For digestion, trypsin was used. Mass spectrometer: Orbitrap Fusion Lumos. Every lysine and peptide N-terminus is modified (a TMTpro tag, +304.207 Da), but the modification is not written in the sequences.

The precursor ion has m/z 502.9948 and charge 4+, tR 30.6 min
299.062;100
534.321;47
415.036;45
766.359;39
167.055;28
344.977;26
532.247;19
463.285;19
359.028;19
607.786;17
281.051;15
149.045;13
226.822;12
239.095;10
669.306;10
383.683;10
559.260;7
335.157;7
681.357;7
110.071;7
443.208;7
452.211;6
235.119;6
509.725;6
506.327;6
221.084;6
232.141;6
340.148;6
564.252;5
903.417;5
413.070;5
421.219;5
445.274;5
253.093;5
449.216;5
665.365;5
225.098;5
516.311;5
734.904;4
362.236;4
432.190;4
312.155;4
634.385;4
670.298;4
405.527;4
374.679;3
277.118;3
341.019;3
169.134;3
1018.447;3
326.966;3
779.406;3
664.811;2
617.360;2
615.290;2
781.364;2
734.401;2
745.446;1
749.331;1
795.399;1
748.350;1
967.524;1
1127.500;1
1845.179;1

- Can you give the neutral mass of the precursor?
  2007.950 Da, which is the difference m/z − 1.00728 multiplied by 4.

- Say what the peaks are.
  b3 at 534.321 | y8 at 766.359 | y6 at 532.247 | b2 at 463.285 | y12^2 at 607.786 | y7 at 669.306 | y8^2 at 383.683 | y11^2 at 559.260 | y7^2 at 335.157 | b4 at 681.357 | immonium H at 110.071 | y9-18^2 at 443.208 | y9^2 at 452.211 | HP internal at 235.119 | y10^2 at 509.725 | a3 at 506.327 | y2 at 232.141 | y9 at 903.417 | b2-18 at 445.274 | DH internal at 253.093 | PVDH internal at 449.216 | DH-28 internal at 225.098 | b3-18 at 516.311 | b1 at 362.236 | PVD internal at 312.155 | y12^3 at 405.527 | y8-18^2 at 374.679 | y10 at 1018.447 | y13^2 at 664.811 | b4-64 at 617.360 | y8-17 at 749.331 | b5 at 795.399 | y8-18 at 748.350

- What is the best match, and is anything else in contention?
  GTAM(+15.99)NPVDHPHGGGEGR
Estimated confidence: almost certain
Other possibilities: none close

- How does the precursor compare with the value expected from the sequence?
  m/z calculated: 502.9949. Resulting error: -0.2 ppm.

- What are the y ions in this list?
  y2, y6, y7, y8, y9, y10, y11, y12 and y13.